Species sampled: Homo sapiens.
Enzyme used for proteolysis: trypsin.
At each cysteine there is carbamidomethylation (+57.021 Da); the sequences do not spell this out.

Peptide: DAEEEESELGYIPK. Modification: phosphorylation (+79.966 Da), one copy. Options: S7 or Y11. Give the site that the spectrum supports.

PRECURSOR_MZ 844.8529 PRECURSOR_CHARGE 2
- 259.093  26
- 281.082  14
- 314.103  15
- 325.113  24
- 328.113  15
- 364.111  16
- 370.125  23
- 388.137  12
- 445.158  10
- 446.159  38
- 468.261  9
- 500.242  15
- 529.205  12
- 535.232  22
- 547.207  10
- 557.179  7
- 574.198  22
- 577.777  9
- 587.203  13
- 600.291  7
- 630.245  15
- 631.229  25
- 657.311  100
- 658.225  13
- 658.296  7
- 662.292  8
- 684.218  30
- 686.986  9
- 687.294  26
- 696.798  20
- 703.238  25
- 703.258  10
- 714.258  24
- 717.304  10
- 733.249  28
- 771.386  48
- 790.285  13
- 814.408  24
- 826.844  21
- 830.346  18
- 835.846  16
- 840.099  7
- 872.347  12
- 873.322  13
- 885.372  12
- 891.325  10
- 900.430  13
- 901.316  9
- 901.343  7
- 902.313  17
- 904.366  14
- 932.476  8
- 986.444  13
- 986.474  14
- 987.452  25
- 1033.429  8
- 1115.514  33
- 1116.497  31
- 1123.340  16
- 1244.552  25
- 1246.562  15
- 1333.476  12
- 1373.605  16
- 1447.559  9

Ion(s) y4+ at 600.291, y5+ at 657.311 and b7+ at 790.285: match for Y11, no match for S7. Result: site Y11, DAEEEESELGY[Phospho]IPK.

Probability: 99%
Labelled peaks:
m/z 388.137: internal EEE
m/z 445.158: b4+
m/z 574.198: b5+
m/z 600.291: y4+
m/z 657.311: y5+
m/z 687.294: y11++
m/z 703.238: b6+
m/z 790.285: b7+
m/z 835.846: precursor-H2O++
m/z 901.316: b8-H2O+
m/z 986.474: y8+
m/z 1115.514: y9+
m/z 1244.552: y10+
m/z 1373.605: y11+